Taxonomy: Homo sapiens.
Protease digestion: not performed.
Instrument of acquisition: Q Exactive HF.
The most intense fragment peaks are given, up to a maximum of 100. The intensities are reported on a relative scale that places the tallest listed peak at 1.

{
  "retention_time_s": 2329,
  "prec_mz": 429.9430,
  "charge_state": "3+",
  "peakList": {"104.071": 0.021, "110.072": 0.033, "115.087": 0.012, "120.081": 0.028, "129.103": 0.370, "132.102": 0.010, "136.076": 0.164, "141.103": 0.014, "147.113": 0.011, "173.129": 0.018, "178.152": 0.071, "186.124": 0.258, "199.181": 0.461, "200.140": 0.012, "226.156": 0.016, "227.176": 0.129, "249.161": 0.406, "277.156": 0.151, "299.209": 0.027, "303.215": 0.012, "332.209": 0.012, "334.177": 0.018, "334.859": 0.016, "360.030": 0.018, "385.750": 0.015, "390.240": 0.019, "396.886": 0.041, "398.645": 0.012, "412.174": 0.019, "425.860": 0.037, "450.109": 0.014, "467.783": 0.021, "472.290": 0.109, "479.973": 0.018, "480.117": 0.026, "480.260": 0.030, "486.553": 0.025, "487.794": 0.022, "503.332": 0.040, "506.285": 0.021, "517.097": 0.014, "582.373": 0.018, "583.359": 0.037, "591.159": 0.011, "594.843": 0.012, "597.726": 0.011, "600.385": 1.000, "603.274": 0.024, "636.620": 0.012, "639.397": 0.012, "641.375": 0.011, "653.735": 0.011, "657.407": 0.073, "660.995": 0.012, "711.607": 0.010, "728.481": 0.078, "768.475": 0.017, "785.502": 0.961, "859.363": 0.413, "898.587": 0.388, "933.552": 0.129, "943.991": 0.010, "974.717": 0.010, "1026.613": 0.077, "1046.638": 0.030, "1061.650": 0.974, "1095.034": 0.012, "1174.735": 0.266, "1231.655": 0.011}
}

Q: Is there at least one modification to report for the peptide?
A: No modifications to list.

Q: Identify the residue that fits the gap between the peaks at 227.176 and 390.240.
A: A residue mass of 163.063, that of tyrosine (Y), matches the observed gap of 163.064.

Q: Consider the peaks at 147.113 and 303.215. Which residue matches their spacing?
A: Spacing 156.102 -> arginine (R), residue mass 156.101.

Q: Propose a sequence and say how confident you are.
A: IIYIGKPSLRK (near certain)

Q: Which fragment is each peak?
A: y1-18 at 129.103 | Y immonium at 136.076 | y1 at 147.113 | GK internal at 186.124 | a2 at 199.181 | y3-17^2 at 200.140 | KP internal at 226.156 | b2 at 227.176 | IY-28 internal at 249.161 | IY internal at 277.156 | IGK internal at 299.209 | y2 at 303.215 | YIG internal at 334.177 | b3 at 390.240 | y5-18 at 582.373 | y5-17 at 583.359 | y5 at 600.385 | y6 at 728.481 | b7-17 at 768.475 | b7 at 785.502 | y8 at 898.587 | y9 at 1061.650 | y10 at 1174.735

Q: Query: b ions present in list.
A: b2, b3 and b7.

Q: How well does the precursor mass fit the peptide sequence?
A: The m/z calculates to 429.9431, so the error is -0.2 ppm.